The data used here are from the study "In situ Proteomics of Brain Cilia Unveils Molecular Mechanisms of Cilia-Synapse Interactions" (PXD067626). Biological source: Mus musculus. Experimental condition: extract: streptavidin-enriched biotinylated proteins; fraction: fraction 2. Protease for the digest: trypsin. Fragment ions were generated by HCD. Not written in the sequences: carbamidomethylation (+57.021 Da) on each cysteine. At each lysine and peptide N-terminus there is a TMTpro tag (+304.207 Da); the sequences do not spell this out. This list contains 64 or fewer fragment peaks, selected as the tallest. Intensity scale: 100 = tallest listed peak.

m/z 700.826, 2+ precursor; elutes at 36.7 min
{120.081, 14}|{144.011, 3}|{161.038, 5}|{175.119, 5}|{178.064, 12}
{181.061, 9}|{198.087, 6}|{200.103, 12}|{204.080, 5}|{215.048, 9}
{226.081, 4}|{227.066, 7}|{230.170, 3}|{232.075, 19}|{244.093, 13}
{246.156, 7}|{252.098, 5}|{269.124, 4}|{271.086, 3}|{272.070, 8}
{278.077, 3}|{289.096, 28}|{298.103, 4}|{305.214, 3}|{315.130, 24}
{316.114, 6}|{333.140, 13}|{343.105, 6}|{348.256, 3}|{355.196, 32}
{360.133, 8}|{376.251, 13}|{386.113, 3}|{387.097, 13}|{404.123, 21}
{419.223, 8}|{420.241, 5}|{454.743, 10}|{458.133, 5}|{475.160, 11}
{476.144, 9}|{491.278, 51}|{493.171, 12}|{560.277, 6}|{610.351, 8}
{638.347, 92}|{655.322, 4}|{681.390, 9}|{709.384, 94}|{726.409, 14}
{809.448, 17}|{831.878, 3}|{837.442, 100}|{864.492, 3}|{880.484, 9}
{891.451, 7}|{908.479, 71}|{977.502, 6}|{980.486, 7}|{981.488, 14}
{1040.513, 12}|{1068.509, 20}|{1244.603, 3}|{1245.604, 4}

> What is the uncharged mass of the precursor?
Applying (m/z − 1.00728) × 2 yields 1399.637 Da.

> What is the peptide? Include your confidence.
ADFAQACQDA (confident)

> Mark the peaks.
| m/z | ion |
|---|---|
| 120.081 | immonium F |
| 200.103 | internal AQ |
| 204.080 | internal AC-CO |
| 232.075 | internal AC |
| 244.093 | internal QD |
| 289.096 | internal CQ |
| 305.214 | cleaved tag |
| 315.130 | y3-H2O |
| 316.114 | y3-NH3 |
| 333.140 | y3 |
| 348.256 | a1 |
| 360.133 | internal QAC |
| 376.251 | b1 |
| 404.123 | internal CQD |
| 475.160 | y4-H2O |
| 476.144 | y4-NH3 |
| 491.278 | b2 |
| 493.171 | y4 |
| 610.351 | a3 |
| 638.347 | b3 |
| 681.390 | a4 |
| 709.384 | b4 |
| 809.448 | a5 |
| 837.442 | b5 |
| 880.484 | a6 |
| 891.451 | b6-NH3 |
| 908.479 | b6 |
| 1040.513 | a7 |
| 1068.509 | b7 |

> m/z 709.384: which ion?
Peak m/z 709.384 -> b4: the first 4 residues (ADFA), charge 1+.